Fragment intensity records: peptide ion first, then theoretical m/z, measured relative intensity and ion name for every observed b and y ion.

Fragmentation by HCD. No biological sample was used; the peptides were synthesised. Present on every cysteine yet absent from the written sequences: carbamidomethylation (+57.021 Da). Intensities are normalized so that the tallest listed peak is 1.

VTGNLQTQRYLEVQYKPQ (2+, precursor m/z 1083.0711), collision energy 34
147.076[0.070] [y1] 201.123[0.160] [b2] 244.129[1.000] [y2] 372.224[0.380] [y3] 485.272[0.110] [b5] 499.773[0.050] [b9^2+]
613.330[0.050] [b6] 637.846[0.060] [b11^2+] 702.367[0.240] [b12^2+] 815.931[0.040] [b14^2+] 961.510[0.050] [b16^2+] 998.538[0.100] [b9]
1010.037[0.140] [b17^2+] 1161.601[0.140] [b10] 1274.685[0.200] [b11] 1403.728[0.830] [b12] 1502.796[0.380] [b13] 1630.855[0.570] [b14]
1793.954[0.270] [y14] 1922.013[0.310] [b16]

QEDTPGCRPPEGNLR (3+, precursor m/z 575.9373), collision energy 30
175.119[0.020] [y1] 258.108[0.020] [b2] 391.711[0.020] [y7^2+] 459.267[0.030] [y4] 469.762[0.030] [y8^2+] 474.183[0.010] [b4]
549.777[0.050] [y9^2+] 578.288[0.170] [y10^2+] 626.814[1.000] [y11^2+] 677.338[0.180] [y12^2+] 685.363[0.010] [y6] 734.852[0.260] [y13^2+]
782.416[0.060] [y7] 799.373[0.060] [y14^2+]

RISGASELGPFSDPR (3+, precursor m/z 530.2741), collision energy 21
270.192[0.020] [b2] 272.172[0.970] [y2] 351.182[0.130] [b7^2+] 359.680[0.710] [y6^2+] 387.199[0.050] [y3] 388.190[0.490] [y7^2+]
407.725[0.250] [b8^2+] 436.235[0.360] [b9^2+] 444.732[0.150] [y8^2+] 474.231[0.110] [y4] 484.762[0.060] [b10^2+] 485.283[0.110] [b5]
509.254[0.010] [y9^2+] 558.296[0.050] [b11^2+] 572.315[0.090] [b6] 601.812[0.030] [b12^2+] 621.299[0.110] [y5] 659.325[0.050] [b13^2+]
701.358[1.000] [b7] 718.352[0.730] [y6] 775.373[0.590] [y7] 814.442[0.460] [b8] 871.463[0.630] [b9] 888.457[0.070] [y8]

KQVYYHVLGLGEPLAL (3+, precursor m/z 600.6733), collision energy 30
132.102[0.320] [y1] 203.139[0.230] [y2] 356.229[0.020] [b3] 410.211[0.040] [b6^2+] 413.276[0.050] [y4] 459.745[0.020] [b7^2+]
516.287[0.020] [b8^2+] 544.798[0.070] [b9^2+] 601.340[0.140] [b10^2+] 629.851[0.150] [b11^2+] 682.356[0.010] [b5] 694.372[1.000] [b12^2+]
742.898[0.270] [b13^2+] 799.440[0.170] [b14^2+] 819.415[0.020] [b6] 834.959[0.060] [b15^2+] 918.483[0.030] [b7] 1031.567[0.020] [b8]
1088.589[0.020] [b9] 1201.673[0.020] [b10] 1387.737[0.020] [b12]

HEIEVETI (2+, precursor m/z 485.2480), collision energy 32
132.102[0.910] [y1] 233.150[0.700] [y2] 267.109[0.690] [b2] 380.193[0.450] [b3] 509.235[0.930] [b4] 608.304[1.000] [b5]
737.346[0.610] [b6] 838.394[0.160] [b7]

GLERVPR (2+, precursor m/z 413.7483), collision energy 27
171.113[0.412] [b2] 175.119[0.365] [y1] 264.174[1.000] [y4^2+] 272.172[0.471] [y2] 278.166[0.024] [b5^2+] 300.155[0.047] [b3]
326.692[0.047] [b6^2+] 328.696[0.118] [y5^2+] 371.240[0.341] [y3] 385.238[0.129] [y6^2+] 456.257[0.329] [b4] 555.325[0.400] [b5]
652.378[0.129] [b6] 656.384[0.035] [y5]

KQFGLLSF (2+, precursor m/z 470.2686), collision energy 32
166.086[1.000] [y1] 253.118[0.620] [y2] 257.161[0.060] [b2] 366.202[0.030] [y3] 404.229[0.040] [b3] 461.251[0.030] [b4]
574.335[0.330] [b5] 687.419[0.240] [b6] 774.451[0.110] [b7]